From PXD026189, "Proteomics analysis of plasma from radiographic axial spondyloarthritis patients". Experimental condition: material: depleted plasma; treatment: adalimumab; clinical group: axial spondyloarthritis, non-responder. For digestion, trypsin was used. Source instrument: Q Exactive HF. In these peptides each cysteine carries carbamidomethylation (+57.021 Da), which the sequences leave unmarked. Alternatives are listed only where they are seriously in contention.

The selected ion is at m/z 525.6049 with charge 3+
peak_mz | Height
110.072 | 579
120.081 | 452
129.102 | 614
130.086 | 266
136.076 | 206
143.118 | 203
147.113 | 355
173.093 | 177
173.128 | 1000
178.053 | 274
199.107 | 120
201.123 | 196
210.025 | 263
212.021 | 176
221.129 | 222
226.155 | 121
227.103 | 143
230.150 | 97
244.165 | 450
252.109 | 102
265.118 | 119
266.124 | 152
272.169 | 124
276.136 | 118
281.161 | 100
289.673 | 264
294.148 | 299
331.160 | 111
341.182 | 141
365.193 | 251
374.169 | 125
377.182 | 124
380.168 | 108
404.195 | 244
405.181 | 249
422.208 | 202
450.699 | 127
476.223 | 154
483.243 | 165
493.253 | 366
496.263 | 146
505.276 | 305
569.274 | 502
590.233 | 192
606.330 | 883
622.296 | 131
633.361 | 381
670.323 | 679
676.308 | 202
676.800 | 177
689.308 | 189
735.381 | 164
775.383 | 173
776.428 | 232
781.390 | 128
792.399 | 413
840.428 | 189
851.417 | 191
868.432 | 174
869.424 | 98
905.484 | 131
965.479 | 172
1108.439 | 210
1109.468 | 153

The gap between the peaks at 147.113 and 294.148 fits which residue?
The gap comes to 147.035. The residue that fits is methionine (M) with oxidation, residue mass 147.035.

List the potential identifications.
LNHQLEGLTFQM[Oxidation]K - 0.99

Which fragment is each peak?
110.07 imm H
120.08 imm F
129.10 y1-H2O
130.09 y1-NH3
147.11 y1
230.15 y2-CH4SO
276.14 y2-H2O
294.15 y2
365.19 b3
377.18 internal TFQ
380.17 internal NHQ
404.20 y3-H2O
405.18 y3-NH3
422.21 y3
476.22 b4-NH3
493.25 b4
505.28 y4-CH4SO
569.27 y4
606.33 b5
670.32 y5
735.38 b6
776.43 y7-CH4SO
792.40 b7
840.43 y7
905.48 b8

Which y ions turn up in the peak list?
y1, y2, y3, y4, y5 and y7.

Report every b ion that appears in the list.
b3, b4, b5, b6, b7 and b8.

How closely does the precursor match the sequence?
The calculated value is m/z 525.6047, and the resulting error is +0.4 ppm.

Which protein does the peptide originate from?
Apolipoprotein A-IV (APOA4, P06727), residues 234 to 246.